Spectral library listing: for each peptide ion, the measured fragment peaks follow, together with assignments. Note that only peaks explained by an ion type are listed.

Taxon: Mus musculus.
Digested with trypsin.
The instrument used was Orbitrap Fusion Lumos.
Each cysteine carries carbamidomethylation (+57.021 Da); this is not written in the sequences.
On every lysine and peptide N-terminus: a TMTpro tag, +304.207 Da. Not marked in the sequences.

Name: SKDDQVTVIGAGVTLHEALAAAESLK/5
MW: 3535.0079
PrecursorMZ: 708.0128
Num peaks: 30
102.055 12 imm(E)
110.072 14 imm(H)
143.082 6 internal-AA
451.321 100 y1
470.293 8 b3(2+)
527.807 27 b4(2+)
564.406 28 y2
591.836 25 b5(2+)
641.370 22 b6(2+)
651.437 28 y3
682.890 30 b7-H2O(2+)
691.896 27 b7(2+)
732.421 13 b8-H2O(2+)
741.432 25 b8(2+)
744.105 10 b16(3+)
744.433 15 b16(3+) M+1
780.485 7 y4
787.118 24 b17(3+)
787.448 52 b17(3+) M+1
797.969 12 b9(2+)
798.471 15 b9(2+) M+1
810.804 26 b18(3+)
826.490 9 b10(2+)
848.498 12 b19(3+)
862.008 8 b11(2+)
872.164 8 b20(3+)
890.509 10 b12(2+)
981.561 7 b14-H2O(2+)
982.060 11 b14-NH3(2+)
990.567 6 b14(2+)
How sure: confident, 99%

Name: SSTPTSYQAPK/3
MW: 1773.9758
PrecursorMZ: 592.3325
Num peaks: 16
101.071 15 imm(Q)
136.076 98 imm(Y)
274.691 36 y2(2+)
305.216 23 intact tag
392.251 14 b1
451.323 56 y1
479.277 19 b2
548.376 100 y2
552.336 15 a3
562.320 22 b3-H2O
580.328 90 b3
619.411 20 y3
760.421 12 b5-H2O
778.429 19 b5
847.451 30 b6-H2O
865.469 17 b6
How sure: confident, 99%

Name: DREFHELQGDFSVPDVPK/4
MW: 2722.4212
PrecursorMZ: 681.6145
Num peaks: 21
101.071 8 imm(Q)
110.072 19 imm(H)
120.081 24 imm(F)
185.092 20 internal-PD-CO
213.088 72 internal-PD
274.691 28 y2(2+)
305.215 25 intact tag
312.157 8 internal-VPD
392.250 12 a1
451.322 44 y1
495.263 10 b5(2+)
548.375 100 y2
559.783 21 b6(2+)
616.326 22 b7(2+)
708.866 8 b9(2+)
766.379 64 b10(2+)
839.911 9 b11(2+)
840.417 11 b11(2+) M+1
859.529 12 y5
874.426 28 b12-H2O(2+)
883.429 14 b12(2+)
How sure: confident, 99%